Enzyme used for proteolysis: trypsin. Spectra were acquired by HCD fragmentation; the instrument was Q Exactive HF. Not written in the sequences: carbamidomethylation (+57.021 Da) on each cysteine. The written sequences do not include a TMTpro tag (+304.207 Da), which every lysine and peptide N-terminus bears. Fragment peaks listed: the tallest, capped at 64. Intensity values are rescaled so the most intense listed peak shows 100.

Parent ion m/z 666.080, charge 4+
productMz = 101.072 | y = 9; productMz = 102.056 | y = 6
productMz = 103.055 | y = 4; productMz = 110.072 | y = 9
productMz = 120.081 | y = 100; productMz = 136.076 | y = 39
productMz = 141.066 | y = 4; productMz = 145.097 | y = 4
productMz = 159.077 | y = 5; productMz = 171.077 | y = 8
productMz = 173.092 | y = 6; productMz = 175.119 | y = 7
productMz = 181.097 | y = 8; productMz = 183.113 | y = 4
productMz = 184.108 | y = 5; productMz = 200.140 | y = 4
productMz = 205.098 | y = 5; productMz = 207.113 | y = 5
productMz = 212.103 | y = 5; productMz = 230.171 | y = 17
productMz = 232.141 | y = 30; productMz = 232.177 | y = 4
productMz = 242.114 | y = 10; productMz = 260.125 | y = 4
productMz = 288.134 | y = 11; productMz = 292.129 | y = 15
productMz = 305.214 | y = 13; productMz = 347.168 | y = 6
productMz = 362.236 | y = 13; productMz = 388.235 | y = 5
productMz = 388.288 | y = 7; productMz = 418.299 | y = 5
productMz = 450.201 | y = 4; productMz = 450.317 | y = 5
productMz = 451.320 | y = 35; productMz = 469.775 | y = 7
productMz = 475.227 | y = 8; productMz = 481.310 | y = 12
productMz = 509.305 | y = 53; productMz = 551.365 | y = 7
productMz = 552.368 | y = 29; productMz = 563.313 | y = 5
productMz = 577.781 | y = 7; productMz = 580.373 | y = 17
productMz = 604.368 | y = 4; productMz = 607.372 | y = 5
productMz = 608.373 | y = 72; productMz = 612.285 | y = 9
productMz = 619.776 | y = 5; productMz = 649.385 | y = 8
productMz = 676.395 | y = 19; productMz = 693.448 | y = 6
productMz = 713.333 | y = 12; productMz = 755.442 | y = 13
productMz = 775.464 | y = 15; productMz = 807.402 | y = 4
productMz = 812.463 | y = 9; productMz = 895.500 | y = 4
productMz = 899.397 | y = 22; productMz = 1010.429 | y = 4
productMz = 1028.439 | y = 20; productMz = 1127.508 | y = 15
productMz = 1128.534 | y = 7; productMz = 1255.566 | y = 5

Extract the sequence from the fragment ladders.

Given a precursor m/z of 666.080 and a charge of 4+, the neutral mass equals 2660.291 Da.

Stepping through the y ions from the C-terminus, beginning from water plus a proton (19.018):
y1 175.119: +156.101 = R
y2 232.141: +57.022 = G
y3 347.168: +115.027 = D
y4 475.227: +128.059 = Q
y5 612.285: +137.058 = H
y6 713.333: +101.048 = T
y 899.397: +186.064 = a gap that may be W, or A + D, or E + G (this step gives no order)
y 1028.439: +129.042 = E
y 1127.508: +99.069 = V
y 1255.566: +128.058 = Q
Gap between the last y ion and the whole peptide (MH+): 1405.73 = an unread stretch

b-ion series, N-terminus onward, starting at 1.007 (a proton):
b1 362.236: +361.229 = G with the terminal +304.21
b2 509.305: +147.069 = F
b3 608.373: +99.068 = V
b4 755.442: +147.069 = F
b5 812.463: +57.021 = G

b 812.463 plus y 1255.566 differs from the neutral mass plus two protons by 594.28 = an unread stretch

Combined: GFVFG[594.28]QVE[186.064]THQDGR. These steps give only the mass of each gap.

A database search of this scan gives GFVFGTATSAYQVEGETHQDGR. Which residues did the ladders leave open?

TATSAY accounts for the 594.28 gap (calc. 594.265).
GE accounts for the 186.064 gap (calc. 186.064).
Calculated mass 2660.279 Da; observed 2660.291 Da.

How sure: secure
Annotation: imm Q 101.072; imm E 102.056; imm H 110.072; imm F 120.081; imm Y 136.076; int GT-H2O 141.066; int TA-CO 145.097; int GT 159.077; int TA 173.092; y1 175.119; int FG 205.098; y2 232.141; int ATS-H2O 242.114; int ATS 260.125; int YQ 292.129; tag ion 305.214; y3 347.168; b1 362.236; y8++ 450.201; y4 475.227; a2 481.310; b2 509.305; a3 580.373; b3 608.373; y5 612.285; y11-NH3++ 619.776; y6 713.333; b4 755.442; b5 812.463; b6-H2O 895.500; y8 899.397; y9-H2O 1010.429; y9 1028.439; y10 1127.508; y11 1255.566